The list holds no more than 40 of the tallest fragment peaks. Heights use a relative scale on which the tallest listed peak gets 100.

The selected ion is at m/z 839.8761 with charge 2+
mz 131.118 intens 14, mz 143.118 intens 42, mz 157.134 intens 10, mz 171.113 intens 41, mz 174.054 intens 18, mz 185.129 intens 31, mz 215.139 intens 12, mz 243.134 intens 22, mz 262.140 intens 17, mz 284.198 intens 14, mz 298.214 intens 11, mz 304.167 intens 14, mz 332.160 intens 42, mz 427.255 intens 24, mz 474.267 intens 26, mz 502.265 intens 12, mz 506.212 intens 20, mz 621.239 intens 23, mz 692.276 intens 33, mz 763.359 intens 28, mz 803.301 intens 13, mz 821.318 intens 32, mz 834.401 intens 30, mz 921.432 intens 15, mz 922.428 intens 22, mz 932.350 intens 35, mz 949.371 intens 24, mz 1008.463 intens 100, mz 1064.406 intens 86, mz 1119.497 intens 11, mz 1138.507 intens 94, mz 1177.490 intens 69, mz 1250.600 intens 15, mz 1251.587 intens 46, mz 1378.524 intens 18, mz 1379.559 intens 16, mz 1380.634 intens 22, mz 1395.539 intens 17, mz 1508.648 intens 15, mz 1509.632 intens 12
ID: AVLW(diox)LDQEADEDDK, probability 90%
Elemental formula: C71H107N17O30
Calculated mass: 1677.7370 Da
Intensity explained: 48%
Protein match: Replication protein A 32 kDa subunit-like (LOC113498958, A0A7E5W334)
Location: 93-106
Protein's organism: Trichoplusia ni
Stretches of unproven order: A1-V2, E11-D12, D13-K14
Labelled peaks: {"143.118": "a2", "171.113": "b2", "262.140": "y2", "284.198": "b3", "304.167": "internal LW(diox)-CO", "332.160": "internal LW(diox)", "502.265": "b4", "506.212": "y4", "621.239": "y5", "692.276": "y6", "803.301": "y7-H2O", "821.318": "y7", "932.350": "y8-NH3", "949.371": "y8", "1064.406": "y9", "1177.490": "y10", "1378.524": "y11-NH3", "1508.648": "y12"}

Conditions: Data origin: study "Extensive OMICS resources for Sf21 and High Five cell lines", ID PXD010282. Species in the dataset: Spodoptera frugiperda and Trichoplusia ni. The sample: strain: High Five; material: cells; extract: tryptic peptides, high pH reversed-phase prefractionated; method: MaxQuant Andromeda peak list, HCD FTMS. Protein cleavage by trypsin. Peaks come from MaxQuant's processed lists, in which most multiply charged fragments are given as 1+.